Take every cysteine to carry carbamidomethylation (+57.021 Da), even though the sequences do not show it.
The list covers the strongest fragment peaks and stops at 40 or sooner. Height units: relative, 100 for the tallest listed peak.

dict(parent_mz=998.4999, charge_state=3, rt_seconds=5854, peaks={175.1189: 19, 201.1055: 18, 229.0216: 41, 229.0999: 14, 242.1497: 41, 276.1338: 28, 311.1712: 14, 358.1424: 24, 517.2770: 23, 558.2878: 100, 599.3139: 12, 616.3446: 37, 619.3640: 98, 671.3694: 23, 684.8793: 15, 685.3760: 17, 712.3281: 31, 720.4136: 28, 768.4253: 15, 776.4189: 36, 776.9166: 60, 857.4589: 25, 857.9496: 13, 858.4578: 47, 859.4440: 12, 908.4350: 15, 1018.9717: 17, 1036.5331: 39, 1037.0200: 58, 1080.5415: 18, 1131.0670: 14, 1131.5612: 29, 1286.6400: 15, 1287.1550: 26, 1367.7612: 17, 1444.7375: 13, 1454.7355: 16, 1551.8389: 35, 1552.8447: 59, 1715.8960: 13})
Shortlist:
1) SPQAQEAPVNIDEGLTGCTIQLLPAQDK - possible, 60%
Observed mass: 2992.478 Da
Peak identities:
558.2878 → y5
671.3694 → y6
1444.7375 → y13
712.3281 → b7
908.4350 → b9
Further peaks fit a co-eluting peptide: LQFQVPEGLCASSPTLTSPMEYPSPVNSLHTPPLHR (4+, m/z 997.75): y1 175.1189, b2 242.1497, b4 517.2770, b5 616.3446, y5 619.3640, y6 720.4136, y14 1551.8389

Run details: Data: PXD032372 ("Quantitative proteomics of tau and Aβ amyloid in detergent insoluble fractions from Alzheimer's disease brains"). Taxonomy: Homo sapiens. Sample details: material: frontal cortex; clinical group: Alzheimer's disease. Digestion of the proteins employed trypsin. Fragment spectra were generated by HCD and measured on Orbitrap Eclipse.